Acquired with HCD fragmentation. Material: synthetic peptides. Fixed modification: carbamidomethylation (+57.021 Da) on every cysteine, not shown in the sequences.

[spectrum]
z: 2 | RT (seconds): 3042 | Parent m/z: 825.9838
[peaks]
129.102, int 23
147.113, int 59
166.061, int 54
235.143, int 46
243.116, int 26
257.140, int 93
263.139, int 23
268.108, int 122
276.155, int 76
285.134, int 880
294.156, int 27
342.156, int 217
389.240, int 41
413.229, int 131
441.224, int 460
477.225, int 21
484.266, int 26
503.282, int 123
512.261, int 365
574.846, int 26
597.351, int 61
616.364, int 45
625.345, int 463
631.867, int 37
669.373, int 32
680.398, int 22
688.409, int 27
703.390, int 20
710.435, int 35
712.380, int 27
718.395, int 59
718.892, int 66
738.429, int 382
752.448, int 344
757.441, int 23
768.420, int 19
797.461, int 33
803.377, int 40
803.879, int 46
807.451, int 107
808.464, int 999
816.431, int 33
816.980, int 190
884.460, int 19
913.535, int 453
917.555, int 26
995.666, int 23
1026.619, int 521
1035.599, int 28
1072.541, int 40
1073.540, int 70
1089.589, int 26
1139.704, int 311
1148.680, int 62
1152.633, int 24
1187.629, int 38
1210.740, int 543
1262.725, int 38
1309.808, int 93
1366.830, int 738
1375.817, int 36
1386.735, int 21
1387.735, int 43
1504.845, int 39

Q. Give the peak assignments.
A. y1-H2O 129.102, y1 147.113, a2 257.140, y2 276.155, b2 285.134, int HGV 294.156, b3 342.156, y3 389.240, a4 413.229, b4 441.224, a5 484.266, y4 503.282, b5 512.261, b11(2+) 574.846, a6 597.351, y5 616.364, b6 625.345, b12(2+) 631.867, int PLLNIE 680.398, b13(2+) 688.409, a7 710.435, b7 738.429, y14(2+) 752.448, b8-H2O 807.451, precursor-H2O(2+) 816.980, y8 913.535, y9 1026.619, b10 1035.599, y10 1139.704, b11 1148.680, y11 1210.740, b12 1262.725, y12 1309.808, y13 1366.830, b13 1375.817, b14 1504.845

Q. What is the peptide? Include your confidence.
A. FHGVAILSPLLNIEK [high]

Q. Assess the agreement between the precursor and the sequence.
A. The theoretical m/z is 825.9825, which gives an error of +1.6 ppm.